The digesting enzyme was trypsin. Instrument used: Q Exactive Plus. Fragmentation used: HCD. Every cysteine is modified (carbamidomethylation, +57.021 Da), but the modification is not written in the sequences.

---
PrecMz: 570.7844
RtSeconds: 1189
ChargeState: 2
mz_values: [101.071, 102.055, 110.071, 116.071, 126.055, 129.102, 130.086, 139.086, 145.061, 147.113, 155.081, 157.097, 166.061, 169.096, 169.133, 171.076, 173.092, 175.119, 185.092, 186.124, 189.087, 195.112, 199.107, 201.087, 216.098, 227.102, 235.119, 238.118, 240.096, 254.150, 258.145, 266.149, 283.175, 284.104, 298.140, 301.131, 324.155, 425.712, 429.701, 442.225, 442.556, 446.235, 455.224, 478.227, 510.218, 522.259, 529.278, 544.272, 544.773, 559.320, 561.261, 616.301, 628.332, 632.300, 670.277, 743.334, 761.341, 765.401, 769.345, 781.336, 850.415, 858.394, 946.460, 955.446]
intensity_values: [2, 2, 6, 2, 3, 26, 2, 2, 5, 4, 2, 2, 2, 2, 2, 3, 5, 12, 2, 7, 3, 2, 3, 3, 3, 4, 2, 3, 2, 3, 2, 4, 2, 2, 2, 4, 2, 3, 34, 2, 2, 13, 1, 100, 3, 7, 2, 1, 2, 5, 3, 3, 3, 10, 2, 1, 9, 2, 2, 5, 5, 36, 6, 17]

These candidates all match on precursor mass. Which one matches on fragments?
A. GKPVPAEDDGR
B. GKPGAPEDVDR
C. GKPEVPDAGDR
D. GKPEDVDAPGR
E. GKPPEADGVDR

Answer: E
The counts of b and y ions that match are 8 for A, 7 for B, 7 for C, 8 for D and 11 for E.

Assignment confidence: confident
Peak identities: {"y(1)": 175.119, "y(4)": 446.235, "y(5)": 561.261, "y(6)": 632.300, "y(7)": 761.341, "y(8)": 858.394, "y(8)++": 429.701, "y(9)": 955.446, "y(9)++": 478.227, "b(2)": 186.124, "b(3)": 283.175, "y(7)-H2O": 743.334, "b(2)-NH3": 169.096, "b(3)-NH3": 266.149, "int. GV-CO": 129.102, "int. GV": 157.097, "int. EA-CO": 173.092, "int. PP": 195.112, "int. PE-CO": 199.107, "int. EA": 201.087, "int. PE": 227.102, "int. PEA": 298.140, "int. PPE": 324.155, "int. PPEAD": 510.218, "imm E": 102.055}